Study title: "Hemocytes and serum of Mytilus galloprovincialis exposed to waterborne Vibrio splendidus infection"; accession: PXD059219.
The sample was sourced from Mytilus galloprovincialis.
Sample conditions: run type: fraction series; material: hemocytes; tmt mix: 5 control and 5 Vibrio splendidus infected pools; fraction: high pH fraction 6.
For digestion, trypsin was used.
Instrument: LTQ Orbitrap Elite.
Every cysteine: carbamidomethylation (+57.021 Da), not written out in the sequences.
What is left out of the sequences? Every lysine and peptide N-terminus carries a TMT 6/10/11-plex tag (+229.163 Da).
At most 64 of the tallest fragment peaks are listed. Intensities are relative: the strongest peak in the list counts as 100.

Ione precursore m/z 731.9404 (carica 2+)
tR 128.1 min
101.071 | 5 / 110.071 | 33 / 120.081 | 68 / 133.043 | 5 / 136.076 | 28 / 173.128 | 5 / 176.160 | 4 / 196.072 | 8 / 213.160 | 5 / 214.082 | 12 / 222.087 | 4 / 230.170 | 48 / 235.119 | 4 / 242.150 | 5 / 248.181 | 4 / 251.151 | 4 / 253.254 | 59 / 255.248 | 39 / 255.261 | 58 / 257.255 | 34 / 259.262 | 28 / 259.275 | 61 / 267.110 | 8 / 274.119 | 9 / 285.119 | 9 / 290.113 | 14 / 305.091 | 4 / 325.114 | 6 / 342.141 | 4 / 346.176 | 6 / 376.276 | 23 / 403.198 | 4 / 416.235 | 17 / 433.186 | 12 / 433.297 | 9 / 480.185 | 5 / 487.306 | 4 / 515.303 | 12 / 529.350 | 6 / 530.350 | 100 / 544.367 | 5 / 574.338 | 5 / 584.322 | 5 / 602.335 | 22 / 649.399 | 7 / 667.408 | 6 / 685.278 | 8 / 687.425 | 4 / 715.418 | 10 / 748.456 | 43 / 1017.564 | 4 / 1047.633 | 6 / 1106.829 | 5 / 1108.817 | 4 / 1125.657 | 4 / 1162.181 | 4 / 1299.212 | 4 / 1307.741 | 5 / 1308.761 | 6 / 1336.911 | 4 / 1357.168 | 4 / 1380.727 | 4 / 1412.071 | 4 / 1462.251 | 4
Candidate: ADVSLPGFAK - 0.98
Chemical formula: C62[13C]8H113N13[15N]2O18 | Calculated mass: 1461.8597 Da | Precursor error: +4.5 ppm | Intensity explained: 28% | Cleavages seen: 5 of 9 | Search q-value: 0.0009 | From protein: Ferritin (MGAL_10B061171, A0A8B6GDF2) | Residues: 59-68 | Organism: Mytilus galloprovincialis | Observed mass: 1461.866 Da | Residues the ladder does not order: A1-D2, P6-A9
Peak labels: 120.081: Imm-F | 230.170: intact tag | 748.456: y5 | 376.276: y1 | 602.335: b4 | 416.235: b2 | 515.303: b3 | 715.418: b5 | 1047.633: y8 | 584.322: b4-H2O | 574.338: a4 | 687.425: a5 | 487.306: a3